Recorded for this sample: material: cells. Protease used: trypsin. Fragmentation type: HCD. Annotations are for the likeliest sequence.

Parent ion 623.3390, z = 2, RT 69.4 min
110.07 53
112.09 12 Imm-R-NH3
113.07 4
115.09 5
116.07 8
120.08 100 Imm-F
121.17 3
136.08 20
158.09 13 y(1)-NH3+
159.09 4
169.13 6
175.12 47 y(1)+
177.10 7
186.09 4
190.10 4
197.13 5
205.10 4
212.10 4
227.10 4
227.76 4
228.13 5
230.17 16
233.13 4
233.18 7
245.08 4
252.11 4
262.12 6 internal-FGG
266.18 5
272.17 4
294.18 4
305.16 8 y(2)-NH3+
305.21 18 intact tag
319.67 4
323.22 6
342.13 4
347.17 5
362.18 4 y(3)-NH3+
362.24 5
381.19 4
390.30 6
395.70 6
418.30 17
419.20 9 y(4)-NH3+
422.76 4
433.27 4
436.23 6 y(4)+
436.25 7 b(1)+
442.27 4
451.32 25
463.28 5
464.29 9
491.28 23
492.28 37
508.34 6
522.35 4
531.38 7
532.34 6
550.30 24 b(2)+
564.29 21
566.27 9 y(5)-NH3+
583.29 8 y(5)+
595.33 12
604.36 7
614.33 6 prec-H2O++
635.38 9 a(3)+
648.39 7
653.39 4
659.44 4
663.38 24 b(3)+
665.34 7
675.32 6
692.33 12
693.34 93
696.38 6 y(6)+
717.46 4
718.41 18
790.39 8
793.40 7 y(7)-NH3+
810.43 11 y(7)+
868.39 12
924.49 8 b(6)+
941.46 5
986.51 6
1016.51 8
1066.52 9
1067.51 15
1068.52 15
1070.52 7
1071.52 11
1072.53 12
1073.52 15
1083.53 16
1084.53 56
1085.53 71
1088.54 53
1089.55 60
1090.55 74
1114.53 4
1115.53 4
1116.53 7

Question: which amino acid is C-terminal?
R = arginine.

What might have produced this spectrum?
#1 (+304.21)-MNIFGGFR: 0.99

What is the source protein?
Mitochondrial adenyl nucleotide antiporter SLC25A24 (SLC25A24, Q6NUK1), residues 232 to 239.